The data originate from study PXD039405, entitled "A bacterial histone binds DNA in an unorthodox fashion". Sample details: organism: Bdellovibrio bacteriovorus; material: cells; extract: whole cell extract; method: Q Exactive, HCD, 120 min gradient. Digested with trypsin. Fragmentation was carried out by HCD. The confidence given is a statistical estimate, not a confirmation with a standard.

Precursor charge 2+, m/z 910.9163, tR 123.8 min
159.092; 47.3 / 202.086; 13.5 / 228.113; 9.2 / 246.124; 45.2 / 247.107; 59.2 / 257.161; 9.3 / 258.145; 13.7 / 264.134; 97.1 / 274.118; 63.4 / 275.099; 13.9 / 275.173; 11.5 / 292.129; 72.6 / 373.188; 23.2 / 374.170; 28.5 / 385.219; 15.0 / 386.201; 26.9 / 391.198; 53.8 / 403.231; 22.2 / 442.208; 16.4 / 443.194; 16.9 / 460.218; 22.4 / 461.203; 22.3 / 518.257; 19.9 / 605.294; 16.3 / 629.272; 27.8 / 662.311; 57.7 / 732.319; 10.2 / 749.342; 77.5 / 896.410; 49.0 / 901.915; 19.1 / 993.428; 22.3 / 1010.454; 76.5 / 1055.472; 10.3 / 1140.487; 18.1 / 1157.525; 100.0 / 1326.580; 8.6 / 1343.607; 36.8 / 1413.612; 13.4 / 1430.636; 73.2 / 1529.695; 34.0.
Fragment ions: 275.173 -> y2 | 403.231 -> y3 | 518.257 -> y4 | 605.294 -> y5 | 662.311 -> y6 | 749.342 -> y7 | 896.410 -> y8 | 1010.454 -> y9 | 1157.525 -> y10 | 1343.607 -> y11 | 1430.636 -> y12 | 1529.695 -> y13 | 292.129 -> b2 | 391.198 -> b3 | 257.161 -> y2-18 | 258.145 -> y2-17 | 385.219 -> y3-18 | 386.201 -> y3-17 | 732.319 -> y7-17 | 993.428 -> y9-17 | 1140.487 -> y10-17 | 1326.580 -> y11-17 | 1413.612 -> y12-17 | 274.118 -> b2-18 | 373.188 -> b3-18 | 374.170 -> b3-17 | 460.218 -> b4-18 | 461.203 -> b4-17 | 1055.472 -> b8-17 | 264.134 -> a2 | 901.915 -> precursor-18^2+ | 159.092 -> imm. W
Interpretation: QYVSWFNFSGSDQQK
Match confidence: near certain
Explained intensity: 85% | Cleavages seen: 12 of 14 | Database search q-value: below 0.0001 | Protein match: Energy-dependent translational throttle protein EttA (ettA, A0A1Z3NA05) | Organism: Bdellovibrio bacteriovorus | Measured neutral mass: 1819.818 Da | Order not shown by the fragments: Q1-Y2, Q14-K15